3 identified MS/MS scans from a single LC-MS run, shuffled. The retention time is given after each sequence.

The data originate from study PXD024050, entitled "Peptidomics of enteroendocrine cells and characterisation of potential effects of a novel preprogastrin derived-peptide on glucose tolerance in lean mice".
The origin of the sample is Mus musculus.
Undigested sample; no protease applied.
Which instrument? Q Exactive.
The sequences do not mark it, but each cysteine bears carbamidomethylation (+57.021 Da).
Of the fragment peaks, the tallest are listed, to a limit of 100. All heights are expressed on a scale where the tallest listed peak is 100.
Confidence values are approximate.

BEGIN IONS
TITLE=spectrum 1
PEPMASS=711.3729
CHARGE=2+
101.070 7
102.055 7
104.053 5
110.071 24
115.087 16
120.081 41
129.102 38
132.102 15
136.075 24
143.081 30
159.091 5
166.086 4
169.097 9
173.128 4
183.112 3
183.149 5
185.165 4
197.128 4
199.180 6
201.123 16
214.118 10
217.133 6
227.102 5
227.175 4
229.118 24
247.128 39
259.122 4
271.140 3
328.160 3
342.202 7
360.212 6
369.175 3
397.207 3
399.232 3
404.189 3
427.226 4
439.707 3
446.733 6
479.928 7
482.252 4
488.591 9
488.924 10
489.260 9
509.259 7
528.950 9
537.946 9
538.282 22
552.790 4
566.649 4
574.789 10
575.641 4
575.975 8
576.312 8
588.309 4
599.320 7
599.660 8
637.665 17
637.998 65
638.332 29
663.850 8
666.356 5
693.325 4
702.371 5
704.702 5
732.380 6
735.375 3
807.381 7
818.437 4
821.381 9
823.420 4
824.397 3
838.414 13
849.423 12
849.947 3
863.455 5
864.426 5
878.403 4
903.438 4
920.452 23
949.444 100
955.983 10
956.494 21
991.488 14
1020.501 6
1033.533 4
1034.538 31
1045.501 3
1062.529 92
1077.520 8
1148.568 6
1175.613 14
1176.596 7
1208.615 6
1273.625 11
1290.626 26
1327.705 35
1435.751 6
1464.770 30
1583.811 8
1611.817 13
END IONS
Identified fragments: 132.10 y1; 247.13 y2; 360.21 y3; 1208.62 y11; 143.08 b2; 214.12 b3; 271.14 b4; 328.16 b5; 427.23 b6; 693.33 b8; 821.38 b9; 949.44 b10; 1062.53 b11; 1175.61 b12; 588.31 b12++; 1290.63 b13; 229.12 y2-H2O; 342.20 y3-H2O; 489.26 y8-H2O++; 1045.50 b11-NH3; 1273.63 b13-NH3; 115.09 a2; 399.23 a6; 1034.54 a11; 702.37 p-H2O++; 101.07 immonium Q; 102.06 immonium E; 110.07 immonium H
Leading candidate: AAAGGVEHQQLLDL (0.99)
Recorded at 48.1 min

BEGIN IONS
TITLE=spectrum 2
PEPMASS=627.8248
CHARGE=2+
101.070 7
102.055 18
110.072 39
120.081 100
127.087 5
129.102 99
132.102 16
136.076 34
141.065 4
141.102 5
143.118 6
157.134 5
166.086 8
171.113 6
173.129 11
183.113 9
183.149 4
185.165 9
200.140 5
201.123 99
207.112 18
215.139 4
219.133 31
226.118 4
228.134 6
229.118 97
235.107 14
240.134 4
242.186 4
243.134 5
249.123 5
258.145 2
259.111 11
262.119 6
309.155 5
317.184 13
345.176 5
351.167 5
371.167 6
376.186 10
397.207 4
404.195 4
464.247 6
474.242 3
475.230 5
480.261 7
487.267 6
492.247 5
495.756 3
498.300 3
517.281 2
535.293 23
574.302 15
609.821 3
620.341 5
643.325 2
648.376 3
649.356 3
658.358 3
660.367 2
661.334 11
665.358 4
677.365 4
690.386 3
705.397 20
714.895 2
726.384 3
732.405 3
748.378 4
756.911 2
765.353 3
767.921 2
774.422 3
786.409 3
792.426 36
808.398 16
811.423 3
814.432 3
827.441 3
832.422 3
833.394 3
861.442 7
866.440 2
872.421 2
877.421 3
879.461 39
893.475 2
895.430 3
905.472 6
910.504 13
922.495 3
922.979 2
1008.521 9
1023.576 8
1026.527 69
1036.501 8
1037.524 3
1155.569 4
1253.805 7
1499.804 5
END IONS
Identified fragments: 132.10 y1; 219.13 y2; 535.29 y5; 648.38 y6; 705.40 y7; 792.43 y8; 879.46 y9; 1026.53 y10; 1155.57 y11; 229.12 b2; 376.19 b3; 905.47 b9; 517.28 y5-H2O; 774.42 y8-H2O; 861.44 y9-H2O; 1008.52 y10-H2O; 201.12 a2; 143.12 internal GL-CO; 171.11 internal GL; 207.11 internal FS-CO; 235.11 internal FS; 240.13 internal SGL-H2O; 242.19 internal LK; 258.15 internal SGL; 345.18 internal SSGL; 404.20 internal KGMS; 102.06 immonium E; 120.08 immonium F
Leading candidate: VEFSSGLKGMSL (0.99)
Recorded at 53.6 min

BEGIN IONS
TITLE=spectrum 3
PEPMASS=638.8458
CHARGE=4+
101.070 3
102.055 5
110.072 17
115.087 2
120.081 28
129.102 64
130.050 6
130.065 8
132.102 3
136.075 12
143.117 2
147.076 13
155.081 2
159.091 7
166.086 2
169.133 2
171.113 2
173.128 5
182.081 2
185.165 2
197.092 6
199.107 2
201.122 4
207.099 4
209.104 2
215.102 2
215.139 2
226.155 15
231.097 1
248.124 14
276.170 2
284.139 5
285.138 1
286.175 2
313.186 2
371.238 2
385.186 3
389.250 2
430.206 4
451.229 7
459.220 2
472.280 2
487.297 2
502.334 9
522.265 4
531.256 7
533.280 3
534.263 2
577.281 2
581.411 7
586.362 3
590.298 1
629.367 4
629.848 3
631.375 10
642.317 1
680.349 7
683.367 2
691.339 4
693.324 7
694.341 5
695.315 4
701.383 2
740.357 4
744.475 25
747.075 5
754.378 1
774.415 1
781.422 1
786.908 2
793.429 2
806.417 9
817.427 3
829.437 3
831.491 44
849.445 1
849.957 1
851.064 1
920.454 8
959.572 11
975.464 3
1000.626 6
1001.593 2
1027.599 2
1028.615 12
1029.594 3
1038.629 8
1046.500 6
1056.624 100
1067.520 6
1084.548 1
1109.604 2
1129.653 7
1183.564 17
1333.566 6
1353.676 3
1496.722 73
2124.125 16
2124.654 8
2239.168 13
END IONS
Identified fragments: 132.10 y1; 389.25 y3; 502.33 y4; 631.38 y5; 831.49 y7; 959.57 y8; 1056.62 y9; 701.38 y18+++; 2239.17 y19; 747.08 y19+++; 215.10 b2; 451.23 b4; 522.27 b5; 693.32 b7; 806.42 b8; 920.45 b9; 1067.52 b10; 534.26 b10++; 1496.72 b13; 215.14 y2-H2O; 371.24 y3-H2O; 1038.63 y9-H2O; 197.09 b2-H2O; 740.36 b13-NH3++; 286.18 a3; 143.12 internal AV-CO; 171.11 internal AV; 173.13 internal SL-CO; 201.12 internal SL; 209.10 internal HA; 226.16 internal PK; 276.17 internal FK; 313.19 internal PKS; 430.21 internal KWD; 102.06 immonium E; 110.07 immonium H; 120.08 immonium F; 159.09 immonium W
Leading candidate: [Acetyl]-TAVHAGNINFKWDPKSLEIRTL (0.99)
Recorded at 59.5 min